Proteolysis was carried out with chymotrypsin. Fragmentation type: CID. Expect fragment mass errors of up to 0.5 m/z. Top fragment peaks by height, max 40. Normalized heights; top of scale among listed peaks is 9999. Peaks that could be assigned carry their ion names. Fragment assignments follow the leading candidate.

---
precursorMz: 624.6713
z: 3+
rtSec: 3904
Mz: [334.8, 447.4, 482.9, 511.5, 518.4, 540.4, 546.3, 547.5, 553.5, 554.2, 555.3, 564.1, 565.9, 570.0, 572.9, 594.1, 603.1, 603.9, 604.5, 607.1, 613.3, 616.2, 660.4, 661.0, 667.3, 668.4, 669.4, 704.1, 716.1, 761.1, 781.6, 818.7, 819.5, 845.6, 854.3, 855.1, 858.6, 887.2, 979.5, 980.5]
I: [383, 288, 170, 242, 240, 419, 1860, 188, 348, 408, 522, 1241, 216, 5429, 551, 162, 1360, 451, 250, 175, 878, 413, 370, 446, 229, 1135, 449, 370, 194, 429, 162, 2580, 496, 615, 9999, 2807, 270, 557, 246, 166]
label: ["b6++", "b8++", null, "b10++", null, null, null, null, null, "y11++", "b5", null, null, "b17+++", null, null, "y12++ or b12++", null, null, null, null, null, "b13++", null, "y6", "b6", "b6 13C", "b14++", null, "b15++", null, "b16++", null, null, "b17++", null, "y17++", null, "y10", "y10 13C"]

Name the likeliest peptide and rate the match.
RAVEVLPKAGALNSNDAF
Confidence: 99%